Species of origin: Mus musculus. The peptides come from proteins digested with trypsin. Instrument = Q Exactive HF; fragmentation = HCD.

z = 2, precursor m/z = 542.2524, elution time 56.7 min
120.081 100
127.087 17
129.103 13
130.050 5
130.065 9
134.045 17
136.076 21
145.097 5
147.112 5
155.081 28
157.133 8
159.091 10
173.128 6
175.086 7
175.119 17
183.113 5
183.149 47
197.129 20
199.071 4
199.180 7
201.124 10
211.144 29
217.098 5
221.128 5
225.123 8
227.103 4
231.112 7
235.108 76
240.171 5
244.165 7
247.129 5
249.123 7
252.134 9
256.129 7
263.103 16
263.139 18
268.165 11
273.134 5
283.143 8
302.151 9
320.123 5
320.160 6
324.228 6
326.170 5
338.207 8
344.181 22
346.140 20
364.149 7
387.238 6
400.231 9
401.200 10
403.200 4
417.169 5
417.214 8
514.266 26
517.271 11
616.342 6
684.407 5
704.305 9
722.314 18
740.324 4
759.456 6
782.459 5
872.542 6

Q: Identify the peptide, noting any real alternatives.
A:
#1 DFTATFGPLD: 99%

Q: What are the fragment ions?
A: {"134.045": "y1", "247.129": "y2", "344.181": "y3", "401.200": "y4", "263.103": "b2", "364.149": "b3", "740.324": "b7", "326.170": "y3-18", "346.140": "b3-18", "722.314": "b7-18", "235.108": "a2", "268.165": "internal-GPL", "302.151": "internal-FGP", "320.160": "internal-FTA", "120.081": "Imm-F"}

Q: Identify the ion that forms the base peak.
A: At m/z 120.081: Imm-F, corresponding to the immonium ion of phenylalanine.

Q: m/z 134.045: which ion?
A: The peak at m/z 134.045 belongs to y1, i.e. the last residue (D), charge 1+.